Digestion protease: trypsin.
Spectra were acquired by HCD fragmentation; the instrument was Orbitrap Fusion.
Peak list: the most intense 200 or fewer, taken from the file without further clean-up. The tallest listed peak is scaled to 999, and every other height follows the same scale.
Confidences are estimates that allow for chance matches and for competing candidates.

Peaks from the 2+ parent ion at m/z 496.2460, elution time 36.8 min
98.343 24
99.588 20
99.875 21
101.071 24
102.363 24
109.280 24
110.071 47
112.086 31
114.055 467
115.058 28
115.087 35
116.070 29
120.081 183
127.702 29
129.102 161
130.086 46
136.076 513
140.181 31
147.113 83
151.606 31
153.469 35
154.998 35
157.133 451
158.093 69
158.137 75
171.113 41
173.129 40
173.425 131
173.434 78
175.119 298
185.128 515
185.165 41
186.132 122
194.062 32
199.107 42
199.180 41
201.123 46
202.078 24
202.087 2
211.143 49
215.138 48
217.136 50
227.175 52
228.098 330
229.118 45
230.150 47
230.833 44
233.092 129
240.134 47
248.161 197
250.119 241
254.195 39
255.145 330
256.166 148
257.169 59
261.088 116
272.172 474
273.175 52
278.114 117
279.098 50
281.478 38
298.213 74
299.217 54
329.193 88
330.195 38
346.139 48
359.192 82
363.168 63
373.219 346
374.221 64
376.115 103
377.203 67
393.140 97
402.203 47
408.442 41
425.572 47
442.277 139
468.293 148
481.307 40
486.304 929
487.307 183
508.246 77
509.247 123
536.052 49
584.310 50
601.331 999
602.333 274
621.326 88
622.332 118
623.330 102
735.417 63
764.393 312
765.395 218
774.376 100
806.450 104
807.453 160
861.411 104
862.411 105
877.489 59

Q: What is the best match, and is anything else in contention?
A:
#1 [Acetyl]-ANYDLTPR (prob. 99%)

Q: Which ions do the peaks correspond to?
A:
m/z 175.119: y1+
m/z 272.172: y2+
m/z 373.219: y3+
m/z 486.304: y4+
m/z 601.331: y5+
m/z 764.393: y6+
m/z 114.055: b1+
m/z 228.098: b2+
m/z 158.093: y1-NH3+
m/z 255.145: y2-NH3+
m/z 468.293: y4-H2O+
m/z 584.310: y5-NH3+
m/z 861.411: y7-NH3+
m/z 363.168: a3+
m/z 171.113: TP-CO internal
m/z 199.107: TP internal
m/z 201.123: DL-CO internal
m/z 215.138: LT internal
m/z 229.118: DL internal
m/z 250.119: NY-CO internal
m/z 278.114: NY internal
m/z 279.098: YD internal
m/z 393.140: NYD internal
m/z 112.086: immonium R-NH3
m/z 136.076: immonium Y
m/z 115.058: b1+ iso1
m/z 273.175: y2+ iso1
m/z 374.221: y3+ iso1
m/z 487.307: y4+ iso1
m/z 602.333: y5+ iso1
m/z 765.395: y6+ iso1
m/z 862.411: y7-NH3+ iso1
Apparently also in the isolation window: LAALLMETK/2 at m/z 495.29, with y1+ 147.113, b2+ 185.128, y2+ 248.161, b3+ 256.166, y3+ 377.203, y4+ 508.246, y5+ 621.326